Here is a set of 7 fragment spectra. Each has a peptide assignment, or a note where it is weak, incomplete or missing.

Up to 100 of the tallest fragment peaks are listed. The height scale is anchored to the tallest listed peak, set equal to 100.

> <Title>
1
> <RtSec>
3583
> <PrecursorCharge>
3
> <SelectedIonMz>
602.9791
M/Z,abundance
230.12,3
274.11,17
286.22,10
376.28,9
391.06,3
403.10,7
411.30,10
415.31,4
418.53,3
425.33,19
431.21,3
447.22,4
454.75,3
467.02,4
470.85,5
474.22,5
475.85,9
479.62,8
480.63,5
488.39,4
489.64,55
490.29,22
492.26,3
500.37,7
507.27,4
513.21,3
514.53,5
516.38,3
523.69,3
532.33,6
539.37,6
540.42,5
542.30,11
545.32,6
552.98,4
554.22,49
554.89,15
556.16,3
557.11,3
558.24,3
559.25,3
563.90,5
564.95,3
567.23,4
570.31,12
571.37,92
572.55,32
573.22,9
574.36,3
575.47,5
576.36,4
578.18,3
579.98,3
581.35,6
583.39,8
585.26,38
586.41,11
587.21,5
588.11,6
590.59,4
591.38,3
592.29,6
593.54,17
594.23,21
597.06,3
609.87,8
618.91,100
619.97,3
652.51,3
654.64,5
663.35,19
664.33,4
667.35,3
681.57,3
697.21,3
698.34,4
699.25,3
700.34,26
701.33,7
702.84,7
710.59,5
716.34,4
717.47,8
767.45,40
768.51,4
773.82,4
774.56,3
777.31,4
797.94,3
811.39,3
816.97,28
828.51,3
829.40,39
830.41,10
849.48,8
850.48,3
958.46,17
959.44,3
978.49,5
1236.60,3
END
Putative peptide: K(+229.16)AAYWEEEPAEVR
Reliability: 95%
Fragment annotation:
| m/z | ion |
|---|---|
| 274.11 | y2 |
| 286.22 | y5++ |
| 411.30 | b2-H2O |
| 415.31 | y7++ |
| 425.33 | b5++ |
| 474.22 | y4 |
| 479.62 | y8++ |
| 489.64 | b6++ |
| 500.37 | b3 |
| 554.22 | b7++ |
| 571.37 | y5 |
| 572.55 | y5 iso1 |
| 573.22 | y9++ |
| 618.91 | b8++ |
| 663.35 | b4 |
| 664.33 | b4 iso1 |
| 667.35 | b9++ |
| 700.34 | y6 |
| 701.33 | y6 iso1 |
| 702.84 | b10++ |
| 767.45 | b11++ |
| 816.97 | b12++ |
| 829.40 | y7 |
| 830.41 | y7 iso1 |
| 849.48 | b5 |
| 850.48 | b5 iso1 |
| 958.46 | y8 |
| 959.44 | y8 iso1 |
| 978.49 | b6 |
| 1236.60 | b8 |

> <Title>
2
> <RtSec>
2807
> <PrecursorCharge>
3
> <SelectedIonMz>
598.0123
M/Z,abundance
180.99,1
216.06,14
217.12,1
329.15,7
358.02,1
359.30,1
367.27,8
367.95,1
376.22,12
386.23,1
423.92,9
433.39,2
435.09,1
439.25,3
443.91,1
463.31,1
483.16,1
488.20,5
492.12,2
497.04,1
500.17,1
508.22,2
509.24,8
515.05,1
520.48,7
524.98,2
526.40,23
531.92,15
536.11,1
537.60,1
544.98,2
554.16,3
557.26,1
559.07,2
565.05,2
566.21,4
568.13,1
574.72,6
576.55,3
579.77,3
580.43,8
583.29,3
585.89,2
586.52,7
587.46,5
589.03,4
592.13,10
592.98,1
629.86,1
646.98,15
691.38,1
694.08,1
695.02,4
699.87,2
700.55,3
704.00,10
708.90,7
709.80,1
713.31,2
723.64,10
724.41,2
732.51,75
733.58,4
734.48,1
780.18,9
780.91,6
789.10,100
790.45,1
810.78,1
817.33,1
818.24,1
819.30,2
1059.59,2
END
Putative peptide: SQIGNTESELK(+229.16)K(+229.16)
Reliability: 99%
Fragment annotation:
| m/z | ion |
|---|---|
| 216.06 | b2 |
| 329.15 | b3 |
| 367.27 | y2++ |
| 376.22 | y1 |
| 423.92 | y3++ |
| 526.40 | y10+++ |
| 531.92 | y5++ |
| 583.29 | b6-H2O |
| 592.13 | precursor-H2O+++ |
| 646.98 | y7++ |
| 695.02 | y8-H2O++ |
| 699.87 | b11-H2O++ |
| 704.00 | y8++ |
| 708.90 | b11++ |
| 723.64 | y9-H2O++ |
| 732.51 | y9++ |
| 780.18 | y10-H2O++ |
| 789.10 | y10++ |

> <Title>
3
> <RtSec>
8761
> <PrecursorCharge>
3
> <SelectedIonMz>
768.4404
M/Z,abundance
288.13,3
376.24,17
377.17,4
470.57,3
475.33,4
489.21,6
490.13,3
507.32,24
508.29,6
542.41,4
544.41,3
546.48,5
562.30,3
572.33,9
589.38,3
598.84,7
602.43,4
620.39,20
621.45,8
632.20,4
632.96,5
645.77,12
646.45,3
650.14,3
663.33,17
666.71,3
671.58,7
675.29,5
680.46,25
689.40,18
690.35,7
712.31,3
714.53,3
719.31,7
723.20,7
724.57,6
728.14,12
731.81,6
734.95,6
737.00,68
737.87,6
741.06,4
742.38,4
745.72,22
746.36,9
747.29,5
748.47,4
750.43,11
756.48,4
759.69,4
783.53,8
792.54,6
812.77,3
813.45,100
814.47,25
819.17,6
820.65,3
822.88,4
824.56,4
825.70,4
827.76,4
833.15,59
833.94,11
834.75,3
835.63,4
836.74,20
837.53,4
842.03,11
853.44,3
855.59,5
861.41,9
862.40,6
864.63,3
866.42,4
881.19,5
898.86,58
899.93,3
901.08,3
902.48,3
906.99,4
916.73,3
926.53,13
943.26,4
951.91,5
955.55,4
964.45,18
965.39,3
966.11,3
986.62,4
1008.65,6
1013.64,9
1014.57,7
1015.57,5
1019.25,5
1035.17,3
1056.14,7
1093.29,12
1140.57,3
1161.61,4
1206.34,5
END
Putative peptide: EK(+229.16)LDSVIEFSIPDSLLIR
Reliability: 40%
Alternatives: something unlisted - 60%
Fragment annotation:
| m/z | ion |
|---|---|
| 288.13 | y2 |
| 507.32 | y9++ |
| 645.77 | b9++ or y11++ |
| 680.46 | b10-H2O++ |
| 689.40 | b10++ |
| 737.00 | b11-H2O++ |
| 745.72 | b11++ |
| 813.45 | y7 |
| 814.47 | y7 iso1 |
| 926.53 | y8 |
| 1013.64 | y9 |

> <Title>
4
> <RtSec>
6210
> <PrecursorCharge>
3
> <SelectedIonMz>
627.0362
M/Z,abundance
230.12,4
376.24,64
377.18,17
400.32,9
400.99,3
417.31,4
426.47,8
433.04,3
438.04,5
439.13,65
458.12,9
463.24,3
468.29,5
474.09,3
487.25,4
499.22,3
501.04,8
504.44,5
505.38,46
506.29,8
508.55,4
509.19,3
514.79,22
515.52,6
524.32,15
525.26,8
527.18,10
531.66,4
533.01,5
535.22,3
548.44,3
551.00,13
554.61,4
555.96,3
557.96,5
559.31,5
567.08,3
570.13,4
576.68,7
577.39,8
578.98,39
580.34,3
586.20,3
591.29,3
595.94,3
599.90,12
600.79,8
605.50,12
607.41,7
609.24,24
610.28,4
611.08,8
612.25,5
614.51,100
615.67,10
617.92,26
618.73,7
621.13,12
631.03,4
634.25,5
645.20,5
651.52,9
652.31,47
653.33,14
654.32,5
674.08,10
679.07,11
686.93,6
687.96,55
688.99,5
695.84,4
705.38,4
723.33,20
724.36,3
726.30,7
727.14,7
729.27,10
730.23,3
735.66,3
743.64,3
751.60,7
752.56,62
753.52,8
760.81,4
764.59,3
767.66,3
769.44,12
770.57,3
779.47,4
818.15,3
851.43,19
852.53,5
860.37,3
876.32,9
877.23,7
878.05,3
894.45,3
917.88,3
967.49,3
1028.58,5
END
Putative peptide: K(+229.16)ISLEDIQAFEK(+229.16)
Reliability: 75%
Alternatives: (+229.16)-KISLEDIQAFEK(+229.16) - 20%
Localization is not certain.
Fragment annotation (best match):
| m/z | ion |
|---|---|
| 376.24 | y1 |
| 377.18 | y1 iso1 |
| 426.47 | y5++ |
| 458.12 | b6++ |
| 487.25 | y2-H2O |
| 505.38 | y2 |
| 506.29 | y2 iso1 |
| 514.79 | b7++ |
| 578.98 | b8++ |
| 614.51 | b9++ |
| 621.13 | precursor-H2O+++ |
| 652.31 | y3 |
| 653.33 | y3 iso1 |
| 679.07 | b10-H2O++ |
| 687.96 | b10++ |
| 723.33 | y4 |
| 724.36 | y4 iso1 |
| 752.56 | b11++ |
| 851.43 | y5 |
| 852.53 | y5 iso1 |
| 1028.58 | b7 |

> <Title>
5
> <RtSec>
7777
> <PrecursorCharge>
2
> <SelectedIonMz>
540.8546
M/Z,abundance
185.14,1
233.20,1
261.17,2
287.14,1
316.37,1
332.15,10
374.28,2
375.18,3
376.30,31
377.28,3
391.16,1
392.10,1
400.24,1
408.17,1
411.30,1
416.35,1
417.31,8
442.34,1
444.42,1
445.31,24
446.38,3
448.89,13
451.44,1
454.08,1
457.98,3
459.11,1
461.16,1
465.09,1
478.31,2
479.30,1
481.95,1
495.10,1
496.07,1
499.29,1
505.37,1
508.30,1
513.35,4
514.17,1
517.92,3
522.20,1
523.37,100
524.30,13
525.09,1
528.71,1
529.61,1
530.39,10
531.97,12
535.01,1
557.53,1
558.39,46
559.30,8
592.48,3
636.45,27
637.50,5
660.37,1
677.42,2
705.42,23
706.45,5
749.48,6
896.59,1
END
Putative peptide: LAFLLFK(+229.16)
Reliability: 95%
Fragment annotation:
| m/z | ion |
|---|---|
| 332.15 | b3 |
| 375.18 | y4++ |
| 376.30 | y1 |
| 377.28 | y1 iso1 |
| 417.31 | a4 |
| 445.31 | b4 |
| 446.38 | b4 iso1 |
| 448.89 | y5++ |
| 523.37 | y2 |
| 524.30 | y2 iso1 |
| 530.39 | a5 |
| 531.97 | precursor-H2O++ |
| 558.39 | b5 |
| 559.30 | b5 iso1 |
| 636.45 | y3 |
| 637.50 | y3 iso1 |
| 705.42 | b6 |
| 706.45 | b6 iso1 |
| 749.48 | y4 |

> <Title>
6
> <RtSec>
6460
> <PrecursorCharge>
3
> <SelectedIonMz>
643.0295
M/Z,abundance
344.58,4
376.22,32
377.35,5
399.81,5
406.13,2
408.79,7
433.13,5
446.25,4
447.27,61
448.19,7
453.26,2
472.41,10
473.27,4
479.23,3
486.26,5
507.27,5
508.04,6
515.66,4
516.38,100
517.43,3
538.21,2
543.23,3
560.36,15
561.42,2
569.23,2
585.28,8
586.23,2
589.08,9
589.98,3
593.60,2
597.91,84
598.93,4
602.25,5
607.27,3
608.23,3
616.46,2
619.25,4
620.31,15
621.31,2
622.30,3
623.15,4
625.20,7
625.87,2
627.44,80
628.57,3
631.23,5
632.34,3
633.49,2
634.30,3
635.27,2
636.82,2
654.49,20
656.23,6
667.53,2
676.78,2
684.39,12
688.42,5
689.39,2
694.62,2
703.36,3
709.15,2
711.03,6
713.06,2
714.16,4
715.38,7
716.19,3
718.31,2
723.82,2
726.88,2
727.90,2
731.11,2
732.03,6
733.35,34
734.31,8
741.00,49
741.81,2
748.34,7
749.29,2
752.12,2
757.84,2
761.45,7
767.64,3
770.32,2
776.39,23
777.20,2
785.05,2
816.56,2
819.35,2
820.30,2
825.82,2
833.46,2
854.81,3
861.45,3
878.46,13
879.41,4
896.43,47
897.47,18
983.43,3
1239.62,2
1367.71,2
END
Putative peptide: YLETLLYSQQQLAK(+229.16)
Reliability: 99%
Fragment annotation:
| m/z | ion |
|---|---|
| 376.22 | y1 |
| 377.35 | y1 iso1 |
| 406.13 | b3 |
| 447.27 | y2 |
| 448.19 | y2 iso1 |
| 516.38 | y7++ |
| 560.36 | y3 |
| 561.42 | y3 iso1 |
| 589.08 | y8-H2O++ |
| 597.91 | y8++ |
| 602.25 | b5-H2O |
| 620.31 | b5 |
| 621.31 | b5 iso1 |
| 654.49 | y9++ |
| 684.39 | b11++ |
| 688.42 | y4 |
| 689.39 | y4 iso1 |
| 711.03 | y10++ |
| 715.38 | b6-H2O |
| 716.19 | b6-H2O iso1 |
| 733.35 | b6 |
| 734.31 | b6 iso1 |
| 741.00 | b12++ |
| 761.45 | y11++ |
| 776.39 | b13++ |
| 878.46 | b7-H2O |
| 879.41 | b7-H2O iso1 |
| 896.43 | b7 |
| 897.47 | b7 iso1 |
| 983.43 | b8 |
| 1239.62 | b10 |
| 1367.71 | b11 |

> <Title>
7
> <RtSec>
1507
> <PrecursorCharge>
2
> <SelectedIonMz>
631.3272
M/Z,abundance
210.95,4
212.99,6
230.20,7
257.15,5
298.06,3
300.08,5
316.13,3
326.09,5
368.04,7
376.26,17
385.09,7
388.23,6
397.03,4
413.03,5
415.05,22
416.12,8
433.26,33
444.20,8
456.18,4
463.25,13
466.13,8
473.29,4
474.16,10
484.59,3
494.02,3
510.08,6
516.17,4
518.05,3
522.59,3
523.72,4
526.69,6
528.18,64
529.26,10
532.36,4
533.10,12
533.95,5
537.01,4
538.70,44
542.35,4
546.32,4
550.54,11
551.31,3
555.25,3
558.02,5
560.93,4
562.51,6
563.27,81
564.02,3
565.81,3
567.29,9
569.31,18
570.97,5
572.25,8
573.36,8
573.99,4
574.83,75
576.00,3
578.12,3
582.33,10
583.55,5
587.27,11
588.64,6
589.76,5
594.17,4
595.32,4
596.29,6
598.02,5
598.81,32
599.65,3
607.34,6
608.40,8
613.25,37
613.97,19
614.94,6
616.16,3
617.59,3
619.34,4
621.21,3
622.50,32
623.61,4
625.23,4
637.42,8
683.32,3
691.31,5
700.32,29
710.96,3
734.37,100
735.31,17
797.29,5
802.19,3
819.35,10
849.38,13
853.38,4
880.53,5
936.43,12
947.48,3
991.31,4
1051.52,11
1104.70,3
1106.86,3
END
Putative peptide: IPDSDPSSSK(+229.16)
Reliability: 99%
Fragment annotation:
| m/z | ion |
|---|---|
| 298.06 | a3 |
| 326.09 | b3 |
| 376.26 | y1 |
| 385.09 | a4 |
| 463.25 | y2 |
| 510.08 | b5-H2O |
| 528.18 | b5 |
| 529.26 | b5 iso1 |
| 574.83 | y9++ |
| 619.34 | y4-H2O |
| 622.50 | precursor-H2O++ |
| 625.23 | b6 |
| 637.42 | y4 |
| 734.37 | y5 |
| 735.31 | y5 iso1 |
| 849.38 | y6 |
| 936.43 | y7 |
| 1051.52 | y8 |

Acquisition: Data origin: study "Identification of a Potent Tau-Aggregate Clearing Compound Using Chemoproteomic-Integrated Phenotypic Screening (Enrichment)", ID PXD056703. Biological source: Homo sapiens. Conditions of this sample: strain: SH-SY5Y; material: cell lysate; extract: streptavidin enrichment of probe-labelled proteins. Proteins were cut into peptides with trypsin. Which instrument and fragmentation? Orbitrap Fusion Lumos and CID. Expect fragment mass errors of up to 0.5 m/z.